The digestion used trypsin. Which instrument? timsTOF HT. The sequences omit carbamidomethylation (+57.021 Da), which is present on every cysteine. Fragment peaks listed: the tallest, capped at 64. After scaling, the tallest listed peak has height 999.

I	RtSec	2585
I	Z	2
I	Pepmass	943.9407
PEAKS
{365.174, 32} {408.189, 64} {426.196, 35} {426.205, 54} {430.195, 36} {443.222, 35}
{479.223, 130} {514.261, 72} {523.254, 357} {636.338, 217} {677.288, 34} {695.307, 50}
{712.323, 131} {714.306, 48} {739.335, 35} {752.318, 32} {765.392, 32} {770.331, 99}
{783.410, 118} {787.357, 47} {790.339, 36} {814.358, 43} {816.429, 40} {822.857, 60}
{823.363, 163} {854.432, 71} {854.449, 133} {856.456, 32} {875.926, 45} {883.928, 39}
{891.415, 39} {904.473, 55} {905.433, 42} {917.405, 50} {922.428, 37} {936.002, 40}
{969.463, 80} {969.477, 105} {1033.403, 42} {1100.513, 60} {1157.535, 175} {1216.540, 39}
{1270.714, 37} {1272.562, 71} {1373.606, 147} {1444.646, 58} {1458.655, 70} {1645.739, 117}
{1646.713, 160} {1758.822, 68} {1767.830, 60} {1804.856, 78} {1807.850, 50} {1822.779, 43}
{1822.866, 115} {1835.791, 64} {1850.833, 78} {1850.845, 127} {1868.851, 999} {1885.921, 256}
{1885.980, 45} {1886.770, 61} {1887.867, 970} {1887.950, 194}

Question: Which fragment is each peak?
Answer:
523.254,y5
636.338,y6 +L
783.410,y7 +F
854.449,y8 +A
969.477,y9 +D
1100.513,y10 +M
1157.535,y11 +G
1272.562,y12 +D
1373.606,y13 +T
1444.646,y14 +A
1645.739,y17 +GGS
823.363,y17 2+
1758.822,y18 +I
443.222,b5
514.261,b6 +A
787.357,b9 +TDG
765.392,y7-H2O
714.306,y14-NH3 2+
814.358,y17-H2O 2+
426.196,b5-NH3
712.323,b8-H2O
770.331,b9-NH3

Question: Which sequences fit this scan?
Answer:
- QIGGSATDGMDAFLGTM[+15.9949]AK, 99%

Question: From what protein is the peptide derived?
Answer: Thiol-activated cytolysin (D1632_06860, A0A3M7LD21), residues 314 to 332.